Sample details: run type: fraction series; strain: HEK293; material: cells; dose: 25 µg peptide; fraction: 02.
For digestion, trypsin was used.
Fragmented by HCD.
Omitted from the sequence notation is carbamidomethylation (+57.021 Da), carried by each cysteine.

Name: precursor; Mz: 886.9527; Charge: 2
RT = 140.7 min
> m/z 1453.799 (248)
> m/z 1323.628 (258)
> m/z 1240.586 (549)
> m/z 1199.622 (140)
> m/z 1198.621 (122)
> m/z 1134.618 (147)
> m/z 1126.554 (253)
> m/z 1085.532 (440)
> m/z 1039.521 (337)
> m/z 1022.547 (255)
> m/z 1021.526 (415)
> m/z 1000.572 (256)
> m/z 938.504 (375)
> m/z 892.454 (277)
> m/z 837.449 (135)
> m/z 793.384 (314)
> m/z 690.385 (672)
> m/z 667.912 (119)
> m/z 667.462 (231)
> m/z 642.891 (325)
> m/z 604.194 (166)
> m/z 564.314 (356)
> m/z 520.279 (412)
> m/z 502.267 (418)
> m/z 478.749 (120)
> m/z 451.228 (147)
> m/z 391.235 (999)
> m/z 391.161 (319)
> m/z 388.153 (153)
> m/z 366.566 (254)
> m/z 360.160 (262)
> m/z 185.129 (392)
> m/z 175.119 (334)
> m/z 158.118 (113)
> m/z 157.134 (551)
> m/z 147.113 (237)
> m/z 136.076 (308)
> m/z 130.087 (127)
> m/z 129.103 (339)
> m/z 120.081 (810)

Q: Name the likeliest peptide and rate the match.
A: AIFDQLM(ox)TFGIEPFK (0.99)

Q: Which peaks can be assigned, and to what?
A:
147.113 → y(1)
391.235 → y(3)
520.279 → y(4)
690.385 → y(6)
837.449 → y(7)
938.504 → y(8)
1085.532 → y(9)
1198.621 → y(10)
185.129 → b(2)
129.103 → y(1)-H2O
130.087 → y(1)-NH3
502.267 → y(4)-H2O
1134.618 → y(10)-CH4SO
157.134 → a(2)
391.161 → int FDQ
120.081 → F immonium
1199.622 → y(10) 13C

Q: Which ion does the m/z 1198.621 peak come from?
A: The peak at m/z 1198.621 is assigned to y(10), which represents the last 10 residues (LMTFGIEPFK), charge 1+.

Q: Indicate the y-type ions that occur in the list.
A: y1, y3, y4, y6, y7, y8, y9 and y10.

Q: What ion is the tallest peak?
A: m/z 391.235 represents y(3), namely the last 3 residues (PFK), charge 1+.